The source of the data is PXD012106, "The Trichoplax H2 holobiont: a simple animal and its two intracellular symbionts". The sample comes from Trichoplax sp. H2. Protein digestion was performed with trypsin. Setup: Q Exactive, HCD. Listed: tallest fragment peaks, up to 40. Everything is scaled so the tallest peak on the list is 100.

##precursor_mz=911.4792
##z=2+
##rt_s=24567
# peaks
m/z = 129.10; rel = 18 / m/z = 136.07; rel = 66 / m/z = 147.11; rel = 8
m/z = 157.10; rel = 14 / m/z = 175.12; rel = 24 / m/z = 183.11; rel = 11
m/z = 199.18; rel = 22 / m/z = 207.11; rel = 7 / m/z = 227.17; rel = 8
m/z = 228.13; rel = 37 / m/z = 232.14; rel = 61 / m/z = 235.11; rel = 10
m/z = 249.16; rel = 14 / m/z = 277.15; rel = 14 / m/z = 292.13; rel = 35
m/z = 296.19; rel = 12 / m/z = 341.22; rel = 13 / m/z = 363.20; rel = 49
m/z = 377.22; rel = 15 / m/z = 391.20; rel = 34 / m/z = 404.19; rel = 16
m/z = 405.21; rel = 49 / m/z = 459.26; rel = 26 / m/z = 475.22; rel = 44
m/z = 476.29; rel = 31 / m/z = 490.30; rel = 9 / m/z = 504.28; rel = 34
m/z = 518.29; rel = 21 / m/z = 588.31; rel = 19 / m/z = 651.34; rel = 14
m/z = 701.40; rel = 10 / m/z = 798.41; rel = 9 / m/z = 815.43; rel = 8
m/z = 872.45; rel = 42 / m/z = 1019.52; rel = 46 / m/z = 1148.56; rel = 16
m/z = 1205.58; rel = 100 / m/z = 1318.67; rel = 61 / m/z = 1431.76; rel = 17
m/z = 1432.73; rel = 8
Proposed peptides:
* VGAYILGEFGNLIAGDGR, probability 99%
Modified residues: none; Explained intensity: 88%; Cleavages seen: 15 of 17; Protein match: AP-2 complex subunit alpha (TRIADDRAFT_19420, B3RL03); Residues: 498-515; Neutral mass: 1820.944 Da; Order taken from the database: V1-G2, G15-D16
Fragment ions:
- y1, 175.12
- y2, 232.14
- y4, 404.19
- y5, 475.22
- y6, 588.31
- y7, 701.40
- y8, 815.43
- y9, 872.45
- y10, 1019.52
- y11, 1148.56
- y12, 1205.58
- y13, 1318.67
- y14, 1431.76
- b2, 157.10
- b3, 228.13
- b4, 391.20
- b5, 504.28
- y8-NH3, 798.41
- a2, 129.10
- a4, 363.20
- a5, 476.29
- int(IL-CO), 199.18
- int(AY-CO), 207.11
- int(IL), 227.17
- int(AY), 235.11
- int(YI-CO), 249.16
- int(YI), 277.15
- int(GAY), 292.13
- int(NLI), 341.22
- int(GAYI), 405.21
- imm. Y, 136.07